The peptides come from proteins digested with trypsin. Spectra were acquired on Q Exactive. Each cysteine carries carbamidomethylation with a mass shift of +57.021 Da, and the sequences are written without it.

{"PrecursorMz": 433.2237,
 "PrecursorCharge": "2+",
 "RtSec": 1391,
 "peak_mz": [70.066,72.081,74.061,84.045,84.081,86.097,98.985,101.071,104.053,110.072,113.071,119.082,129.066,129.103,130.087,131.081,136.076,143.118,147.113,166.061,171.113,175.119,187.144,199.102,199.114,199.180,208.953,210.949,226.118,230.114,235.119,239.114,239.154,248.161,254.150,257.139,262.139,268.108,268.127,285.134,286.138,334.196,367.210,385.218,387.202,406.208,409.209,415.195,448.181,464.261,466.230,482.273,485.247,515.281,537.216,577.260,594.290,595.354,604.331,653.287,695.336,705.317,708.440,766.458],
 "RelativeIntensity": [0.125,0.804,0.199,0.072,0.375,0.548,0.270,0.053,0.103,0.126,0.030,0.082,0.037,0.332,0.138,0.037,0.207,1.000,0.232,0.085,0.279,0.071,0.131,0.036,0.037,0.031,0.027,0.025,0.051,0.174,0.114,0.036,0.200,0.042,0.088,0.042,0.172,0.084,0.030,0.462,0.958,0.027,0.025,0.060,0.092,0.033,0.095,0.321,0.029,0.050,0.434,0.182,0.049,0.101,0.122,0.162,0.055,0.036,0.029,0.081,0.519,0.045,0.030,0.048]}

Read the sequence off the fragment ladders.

Since the precursor at m/z 433.2237 has charge 2+, its neutral mass is 864.433 Da.

The y series is read from the C-terminus and starts from water plus a proton (19.018):
y1 147.113: +128.095 = K
y2 262.139: +115.026 = D
y3 409.209: +147.070 = F
y4 466.230: +57.021 = G
y5 594.290: +128.060 = Q
y6 695.336: +101.046 = T
Delta mass, final y ion to intact peptide (MH+): 170.10 = a gap, perhaps A + V, or G + L/I

The steps fix <gap 170.10>TQGFDK, where a mass stands for residues that they leave open.

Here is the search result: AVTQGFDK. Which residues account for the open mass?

170.10 Da is AV, whose residues add up to 170.106.
Total: 864.434 Da calculated, 864.433 Da from the precursor.

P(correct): 99%
Assignments:
147.113,y1
262.139,y2
409.209,y3
466.230,y4
594.290,y5
695.336,y6
171.113,b2
129.103,y1-H2O
130.087,y1-NH3
577.260,y5-NH3
254.150,b3-H2O
143.118,a2
448.181,internal-QGFD
72.081,V immonium
74.061,T immonium
84.045,Q-NH3 immonium
84.081,K-NH3 immonium
101.071,Q immonium